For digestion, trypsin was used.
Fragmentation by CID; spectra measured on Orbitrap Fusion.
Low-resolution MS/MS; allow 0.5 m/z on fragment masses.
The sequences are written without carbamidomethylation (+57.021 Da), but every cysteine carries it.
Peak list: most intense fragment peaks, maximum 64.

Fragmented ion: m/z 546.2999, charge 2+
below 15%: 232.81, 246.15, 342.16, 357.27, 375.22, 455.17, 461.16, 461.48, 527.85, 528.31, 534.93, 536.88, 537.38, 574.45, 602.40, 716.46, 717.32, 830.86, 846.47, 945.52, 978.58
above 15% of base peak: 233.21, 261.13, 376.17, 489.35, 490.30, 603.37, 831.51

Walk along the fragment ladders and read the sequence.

The neutral mass is 1090.585 Da for the 2+ precursor at m/z 546.2999.

y series (read from the C-terminus; start 19.018, water plus a proton):
y2 246.15: +227.13 = a gap that may be A + R, or K/Q + V, or L/I + N (this step gives no order)
y3 375.22: +129.07 = E
y4 490.30: +115.08 = D
y5 603.37: +113.07 = L/I
y6 716.46: +113.09 = L/I
y7 831.51: +115.05 = D
y8 978.58: +147.07 = F
Remainder from the last y ion to MH+: 113.01 = L/I

The b series goes from the N-terminus, and its starting value is a proton (1.007):
b2 261.13: +260.12 = a gap that may be E + M, or F + L/I, or L/I + M(+15.99), or P + Y (this step gives no order)
b3 376.17: +115.04 = D
b4 489.35: +113.18 = L/I
b5 602.40: +113.05 = L/I
b7 846.47: +244.07 = a gap that may be D + E, or F + P, or L/I + M, or M(+15.99) + P (this step gives no order)
b8 945.52: +99.05 = V
What is left from the last b ion to MH+ less water: 128.06 = K/Q

The matching sequence is LFDLLDEVK, which has a calculated mass of 1090.591 Da. The steps do not tell L from I or K from Q, so the letters chosen there are not shown by the ladders.

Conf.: 99%
Fragment annotation: 233.21: a2, 246.15: y2, 261.13: b2, 357.27: y3-H2O, 375.22: y3, 376.17: b3, 489.35: b4, 490.30: y4, 537.38: parent-H2O^2+, 574.45: a5, 602.40: b5, 603.37: y5, 716.46: y6, 831.51: y7, 846.47: b7, 945.52: b8, 978.58: y8